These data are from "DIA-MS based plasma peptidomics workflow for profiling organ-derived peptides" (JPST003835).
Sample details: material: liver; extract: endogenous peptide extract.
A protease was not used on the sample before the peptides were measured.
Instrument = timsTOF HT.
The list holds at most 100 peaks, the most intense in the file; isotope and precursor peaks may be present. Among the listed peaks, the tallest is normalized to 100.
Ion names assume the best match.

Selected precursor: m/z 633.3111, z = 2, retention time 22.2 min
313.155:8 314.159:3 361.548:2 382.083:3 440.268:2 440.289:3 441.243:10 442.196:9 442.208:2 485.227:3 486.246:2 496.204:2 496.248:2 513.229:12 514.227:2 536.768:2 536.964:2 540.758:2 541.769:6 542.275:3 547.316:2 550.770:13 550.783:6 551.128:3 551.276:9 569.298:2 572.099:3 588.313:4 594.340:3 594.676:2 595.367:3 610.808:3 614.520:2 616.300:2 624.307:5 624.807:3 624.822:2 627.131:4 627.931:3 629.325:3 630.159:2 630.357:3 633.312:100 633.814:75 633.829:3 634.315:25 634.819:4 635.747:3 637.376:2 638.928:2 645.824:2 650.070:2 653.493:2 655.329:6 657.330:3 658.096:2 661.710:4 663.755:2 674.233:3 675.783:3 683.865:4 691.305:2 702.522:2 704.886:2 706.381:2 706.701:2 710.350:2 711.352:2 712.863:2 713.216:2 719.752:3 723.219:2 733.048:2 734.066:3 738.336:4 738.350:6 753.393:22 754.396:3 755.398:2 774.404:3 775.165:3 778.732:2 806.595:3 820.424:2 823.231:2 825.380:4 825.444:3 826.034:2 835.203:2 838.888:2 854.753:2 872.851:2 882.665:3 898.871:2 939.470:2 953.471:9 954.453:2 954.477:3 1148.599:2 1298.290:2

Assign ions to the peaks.
633.31 is prec(2+), 633.81 is prec(2+) 13C, 634.32 is prec(2+) 13C2, 753.39 is y6, 550.77 is b10(2+), 513.23 is b5, 441.24 is y3, 953.47 is b9, 551.28 is b10(2+) 13C, 442.20 is b4, 313.16 is y2, 541.77 is b10-18(2+), 624.31 is prec-18(2+), 588.31 is internal PQSKF, 634.82 is prec(2+) 13C3, 825.38 is b8, 738.34 is b7, 624.81 is prec-18(2+) 13C, 954.48 is b9 13C, 754.40 is y6 13C, 542.28 is b10-18(2+) 13C, 314.16 is y2 13C, 496.20 is b5-17, 755.40 is y6 13C2, 939.47 is y8, 710.35 is a7

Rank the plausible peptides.
[Gln->pyro-Glu]-QSKDAPQSKFF (99%)

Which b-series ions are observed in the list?
b4, b5, b7, b8, b9 and b10.